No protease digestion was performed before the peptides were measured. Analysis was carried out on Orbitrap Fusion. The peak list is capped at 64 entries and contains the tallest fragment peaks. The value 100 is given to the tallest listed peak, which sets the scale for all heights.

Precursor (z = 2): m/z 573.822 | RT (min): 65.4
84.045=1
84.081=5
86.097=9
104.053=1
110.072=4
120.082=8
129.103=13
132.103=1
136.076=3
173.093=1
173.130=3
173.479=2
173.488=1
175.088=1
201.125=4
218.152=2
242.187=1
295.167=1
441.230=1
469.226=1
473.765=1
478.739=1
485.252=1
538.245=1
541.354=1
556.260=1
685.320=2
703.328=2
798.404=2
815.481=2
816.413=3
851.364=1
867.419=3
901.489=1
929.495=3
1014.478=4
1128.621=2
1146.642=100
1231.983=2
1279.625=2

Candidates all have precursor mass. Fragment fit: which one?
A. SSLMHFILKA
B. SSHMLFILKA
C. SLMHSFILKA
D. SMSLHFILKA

SLMHSFILKA, option C.

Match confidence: 99%
Peak assignments:
84.081 → Imm-K-17
86.097 → Imm-L/I
104.053 → Imm-M
110.072 → Imm-H
120.082 → Imm-F
173.130 → a2
201.125 → b2
218.152 → y2
441.230 → a4
469.226 → b4
473.765 → y8^2
485.252 → internal HSFI
538.245 → b5-18
556.260 → b5
685.320 → b6-18
703.328 → b6
798.404 → b7-18
815.481 → y7
816.413 → b7
929.495 → b8
1146.642 → parent